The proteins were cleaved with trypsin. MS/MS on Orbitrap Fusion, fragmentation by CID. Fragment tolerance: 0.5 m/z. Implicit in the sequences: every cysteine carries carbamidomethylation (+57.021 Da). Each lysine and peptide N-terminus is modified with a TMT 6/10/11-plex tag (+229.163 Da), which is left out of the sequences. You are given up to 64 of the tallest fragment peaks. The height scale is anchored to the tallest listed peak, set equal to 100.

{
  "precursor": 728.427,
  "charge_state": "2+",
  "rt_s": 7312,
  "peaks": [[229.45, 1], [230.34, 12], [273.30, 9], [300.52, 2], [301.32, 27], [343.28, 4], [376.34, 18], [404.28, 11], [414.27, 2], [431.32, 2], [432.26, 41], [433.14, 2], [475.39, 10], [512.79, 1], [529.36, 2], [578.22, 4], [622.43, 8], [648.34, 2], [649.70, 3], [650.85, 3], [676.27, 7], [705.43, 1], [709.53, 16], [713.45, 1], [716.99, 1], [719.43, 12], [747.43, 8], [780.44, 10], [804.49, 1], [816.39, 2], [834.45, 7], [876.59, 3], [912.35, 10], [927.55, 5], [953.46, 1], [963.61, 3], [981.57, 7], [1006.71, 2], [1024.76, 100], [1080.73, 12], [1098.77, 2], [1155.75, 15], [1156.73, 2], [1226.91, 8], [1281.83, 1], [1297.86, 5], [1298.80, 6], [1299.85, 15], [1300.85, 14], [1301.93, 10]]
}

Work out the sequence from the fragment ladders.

The neutral mass is 1454.839 Da for the 2+ precursor at m/z 728.427.

For the y series, read from the C-terminus and start from water plus a proton (19.018):
y1 376.34: +357.32 = K(+229.16)
y2 475.39: +99.05 = V
y3 622.43: +147.04 = F
y4 709.53: +87.10 = S
y5 780.44: +70.91 = A
y6 927.55: +147.11 = F
y7 1024.76: +97.21 = P
y8 1155.75: +130.99 = M
Last y ion to MH+: 300.10 = A with the terminal +229.16

b series, read from the N-terminus, beginning at a proton (1.007):
b1 301.32: +300.31 = A with the terminal +229.16
b2 432.26: +130.94 = M
b3 529.36: +97.10 = P
b4 676.27: +146.91 = F
b5 747.43: +71.16 = A
b6 834.45: +87.02 = S
b7 981.57: +147.12 = F
b8 1080.73: +99.16 = V
Gap between the last b ion and the whole peptide (MH+, less water): 357.11 = K(+229.16)

With a calculated mass of 1454.836 Da, AMPFASFVK is the matched peptide.

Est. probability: 0.99
Fragment annotation: 1024.76 y(7), 432.26 b(2), 301.32 b(1), 376.34 y(1), 709.53 y(4), 1155.75 y(8), 1080.73 b(8), 404.28 a(2), 780.44 y(5), 475.39 y(2), 273.30 a(1), 622.43 y(3), 747.43 b(5), 676.27 b(4), 981.57 b(7), 834.45 b(6), 927.55 y(6), 578.22 y(8)++, 963.61 b(7)-H2O, 648.34 a(4), 433.14 b(2) M+1, 1156.73 y(8) M+1, 414.27 b(2)-H2O, 529.36 b(3)